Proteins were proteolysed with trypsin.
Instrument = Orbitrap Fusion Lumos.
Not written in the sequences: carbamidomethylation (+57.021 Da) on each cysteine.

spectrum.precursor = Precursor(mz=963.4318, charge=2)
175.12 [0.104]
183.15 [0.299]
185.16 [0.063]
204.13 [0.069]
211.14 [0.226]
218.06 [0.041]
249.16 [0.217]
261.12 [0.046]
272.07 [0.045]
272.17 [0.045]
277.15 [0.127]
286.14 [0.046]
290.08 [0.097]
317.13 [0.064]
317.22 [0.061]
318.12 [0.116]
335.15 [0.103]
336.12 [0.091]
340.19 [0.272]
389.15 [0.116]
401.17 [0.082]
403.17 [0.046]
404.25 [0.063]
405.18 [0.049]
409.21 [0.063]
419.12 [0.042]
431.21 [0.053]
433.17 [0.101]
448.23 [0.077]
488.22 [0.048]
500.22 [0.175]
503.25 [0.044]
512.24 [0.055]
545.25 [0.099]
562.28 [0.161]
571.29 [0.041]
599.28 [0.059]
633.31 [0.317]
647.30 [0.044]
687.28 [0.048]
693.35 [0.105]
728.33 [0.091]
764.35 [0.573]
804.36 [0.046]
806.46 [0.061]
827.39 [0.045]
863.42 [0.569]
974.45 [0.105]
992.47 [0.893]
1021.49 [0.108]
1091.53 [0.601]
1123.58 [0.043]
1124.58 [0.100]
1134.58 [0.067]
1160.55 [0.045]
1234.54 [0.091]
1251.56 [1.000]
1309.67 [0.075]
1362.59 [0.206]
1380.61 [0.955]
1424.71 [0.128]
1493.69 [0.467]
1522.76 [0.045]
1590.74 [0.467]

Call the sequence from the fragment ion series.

For precursor m/z 963.4318 and charge 2+: neutral mass 1924.849 Da.

y series | from C-terminus | start H2O + H+ (19.018):
y1 175.12: +156.10 = R
y2 335.15: +160.03 = C(+57.02)
y3 448.23: +113.08 = L/I
y4 562.28: +114.05 = N
y5 633.31: +71.03 = A
y6 764.35: +131.04 = M
y7 863.42: +99.07 = V
y8 992.47: +129.05 = E
y9 1091.53: +99.06 = V
y10 1251.56: +160.03 = C(+57.02)
y11 1380.61: +129.05 = E
y12 1493.69: +113.08 = L/I
y13 1590.74: +97.05 = P
Taking the last y ion from MH+ leaves 335.12 = an open gap

b-ion ladder, read starting at the N-terminus, from a single proton (1.007):
b 336.12: +335.11 = an open gap
b 433.17: +97.05 = P

So far the sequence reads <335.11>PLECVEVMANLCR, with masses in place of the unread parts. L = Leu or Ile.

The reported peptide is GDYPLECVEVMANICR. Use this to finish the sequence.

GDY weighs 335.112, for the gap of 335.11.
Its calculated mass is 1924.848 Da, and the precursor gives 1924.849.

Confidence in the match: confident
Ion assignments: 175.12 y1, 335.15 y2, 448.23 y3, 562.28 y4, 633.31 y5, 764.35 y6, 863.42 y7, 992.47 y8, 1091.53 y9, 1251.56 y10, 1380.61 y11, 1493.69 y12, 1590.74 y13, 336.12 b3, 433.17 b4, 318.12 y2-NH3, 431.21 y3-NH3, 545.25 y4-NH3, 974.45 y8-H2O, 1234.54 y10-NH3, 1362.59 y11-H2O, 405.18 a4, 183.15 internal PL-CO, 211.14 internal PL, 261.12 internal YP, 272.07 internal EC-H2O, 290.08 internal EC, 317.13 internal MAN, 340.19 internal PLE, 389.15 internal ECV, 403.17 internal LEC, 488.22 internal CVEV, 500.22 internal PLEC, 503.25 internal YPLE, 728.33 internal PLECVE